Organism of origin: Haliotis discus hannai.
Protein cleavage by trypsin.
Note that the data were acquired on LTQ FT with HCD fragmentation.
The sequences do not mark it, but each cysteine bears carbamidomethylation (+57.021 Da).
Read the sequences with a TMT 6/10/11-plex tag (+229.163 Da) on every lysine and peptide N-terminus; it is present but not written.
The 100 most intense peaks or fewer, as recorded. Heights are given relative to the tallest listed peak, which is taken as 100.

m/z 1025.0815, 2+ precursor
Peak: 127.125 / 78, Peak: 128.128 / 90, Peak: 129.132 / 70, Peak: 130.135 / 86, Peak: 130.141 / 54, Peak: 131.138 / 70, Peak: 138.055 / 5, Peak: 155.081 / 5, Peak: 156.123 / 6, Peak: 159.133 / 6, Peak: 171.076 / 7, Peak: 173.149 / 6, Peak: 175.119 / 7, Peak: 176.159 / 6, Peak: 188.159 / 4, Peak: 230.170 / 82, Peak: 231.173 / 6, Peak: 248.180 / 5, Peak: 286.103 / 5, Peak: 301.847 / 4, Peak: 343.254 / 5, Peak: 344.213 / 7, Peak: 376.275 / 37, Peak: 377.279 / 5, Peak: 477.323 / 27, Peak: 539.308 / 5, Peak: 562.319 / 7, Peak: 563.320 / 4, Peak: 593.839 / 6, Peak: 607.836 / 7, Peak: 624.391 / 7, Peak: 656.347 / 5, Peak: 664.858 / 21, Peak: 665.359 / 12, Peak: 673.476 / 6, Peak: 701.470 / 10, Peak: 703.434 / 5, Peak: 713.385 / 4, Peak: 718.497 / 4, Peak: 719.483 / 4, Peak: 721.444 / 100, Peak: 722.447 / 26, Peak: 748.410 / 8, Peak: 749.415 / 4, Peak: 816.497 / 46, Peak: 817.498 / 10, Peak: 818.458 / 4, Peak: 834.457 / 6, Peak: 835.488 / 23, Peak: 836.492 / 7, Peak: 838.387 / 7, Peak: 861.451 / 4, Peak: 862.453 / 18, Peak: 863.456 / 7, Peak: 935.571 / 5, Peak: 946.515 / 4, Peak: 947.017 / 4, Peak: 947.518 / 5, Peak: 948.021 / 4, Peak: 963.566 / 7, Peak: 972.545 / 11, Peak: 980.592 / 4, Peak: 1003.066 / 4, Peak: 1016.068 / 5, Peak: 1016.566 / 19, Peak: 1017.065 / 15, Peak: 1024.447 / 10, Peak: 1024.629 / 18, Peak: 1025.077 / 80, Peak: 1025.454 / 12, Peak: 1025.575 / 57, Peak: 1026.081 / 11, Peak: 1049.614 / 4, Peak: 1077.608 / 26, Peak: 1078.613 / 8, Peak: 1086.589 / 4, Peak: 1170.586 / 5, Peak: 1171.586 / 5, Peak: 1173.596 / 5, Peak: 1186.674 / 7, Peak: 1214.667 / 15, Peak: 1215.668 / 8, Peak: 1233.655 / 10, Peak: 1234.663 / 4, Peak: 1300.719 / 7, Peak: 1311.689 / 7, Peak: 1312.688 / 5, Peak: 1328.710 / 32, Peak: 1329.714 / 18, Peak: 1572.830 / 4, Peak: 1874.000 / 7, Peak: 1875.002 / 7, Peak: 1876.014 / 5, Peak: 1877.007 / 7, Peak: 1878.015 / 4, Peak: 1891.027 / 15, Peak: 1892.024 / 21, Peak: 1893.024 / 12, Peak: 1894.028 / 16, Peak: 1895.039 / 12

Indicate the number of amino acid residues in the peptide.
The peptide has 11 residues.

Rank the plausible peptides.
1) NKDFNHNPFTK: 0.99

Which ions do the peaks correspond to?
reporter ion at 127.125, reporter ion at 128.128, reporter ion at 129.132, reporter ion at 130.135, reporter ion at 130.141, reporter ion at 131.138, whole tag at 230.170, whole tag isotope at 231.173, b1 at 344.213, y1 at 376.275, y1 isotope at 377.279, y2 at 477.323, b5^2 at 539.308, b6^2 at 607.836, y3 at 624.391, b7-NH3^2 at 656.347, b7^2 at 664.858, b7^2 isotope at 665.359, a2 at 673.476, b2 at 701.470, y4-H2O at 703.434, b8^2 at 713.385, y4 at 721.444, y4 isotope at 722.447, b3 at 816.497, b3 isotope at 817.498, y5-NH3 at 818.458, y5 at 835.488, y5 isotope at 836.492, a4 at 935.571, b4 at 963.566, y6 at 972.545, p-H2O^2 at 1016.068, p-NH3^2 at 1016.566, p-NH3^2 isotope at 1017.065, p^2 at 1025.077, p^2 isotope at 1025.575, p^2 2nd isotope at 1026.081, a5 at 1049.614, b5 at 1077.608, b5 isotope at 1078.613, y7 at 1086.589, a6 at 1186.674, b6 at 1214.667, b6 isotope at 1215.668, y8 at 1233.655, y8 isotope at 1234.663, a7 at 1300.719, b7-NH3 at 1311.689, b7-NH3 isotope at 1312.688, b7 at 1328.710, b7 isotope at 1329.714, b9 at 1572.830

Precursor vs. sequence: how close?
Error in ppm: +3.5 (calculated m/z 1025.0779).

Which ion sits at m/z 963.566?
m/z 963.566 corresponds to b4, i.e. the first 4 residues (NKDF), charge 1+.

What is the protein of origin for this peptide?
Hemocyanin type 1 (A0A7R6RYX0), residues 2349 to 2359.